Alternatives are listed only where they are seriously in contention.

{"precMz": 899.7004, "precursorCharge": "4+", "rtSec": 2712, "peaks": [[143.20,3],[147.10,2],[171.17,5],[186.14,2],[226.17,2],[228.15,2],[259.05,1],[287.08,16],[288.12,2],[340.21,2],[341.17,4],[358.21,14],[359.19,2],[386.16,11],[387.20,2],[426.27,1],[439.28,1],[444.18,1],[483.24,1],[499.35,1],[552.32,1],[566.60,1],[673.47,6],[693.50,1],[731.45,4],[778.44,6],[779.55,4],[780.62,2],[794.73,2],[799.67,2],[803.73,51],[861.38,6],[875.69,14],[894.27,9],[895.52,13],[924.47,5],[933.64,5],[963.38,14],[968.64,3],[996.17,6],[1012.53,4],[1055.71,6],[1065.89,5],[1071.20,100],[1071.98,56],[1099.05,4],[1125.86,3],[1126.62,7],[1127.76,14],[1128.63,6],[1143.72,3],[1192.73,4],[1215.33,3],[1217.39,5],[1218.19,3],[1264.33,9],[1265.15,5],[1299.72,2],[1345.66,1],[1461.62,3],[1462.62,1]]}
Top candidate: GDNVPQVNGENTERHAQPPPLPVQKDPELYEK
Chance of being right: 0.90
Molecular formula: C156H243N45O53; Monoisotopic mass: 3594.7703 Da; Precursor error: +0.6 ppm; Intensity explained: 40%; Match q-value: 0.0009; From protein: SR-related and CTD-associated factor 8 (Scaf8, Q6DID3); Protein positions: 1205-1236; Species: Mus musculus; Measured neutral mass: 3594.772 Da; Order taken from the database: G1-N3, V7-Q17, P18-L21, P22-P27, E28-K32
Identified fragments: {"287.08": "b3", "341.17": "y5²⁺", "358.21": "a4", "386.16": "b4", "387.20": "b4 isotope", "483.24": "b5", "673.47": "y11²⁺", "875.69": "y15²⁺", "895.52": "parent-H2O⁴⁺", "996.17": "y26³⁺", "1071.20": "y28³⁺", "1215.33": "b23-H2O²⁺"}

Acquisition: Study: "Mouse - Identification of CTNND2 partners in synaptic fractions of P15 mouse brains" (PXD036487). The sample was taken from Mus musculus. Conditions of this sample: strain: Swiss; material: brain synaptic membrane fraction; time: postnatal day 15. The sample was digested using trypsin. Instrument: Orbitrap Fusion, HCD. Fragments were measured at unit resolution, so match them within 0.5 m/z.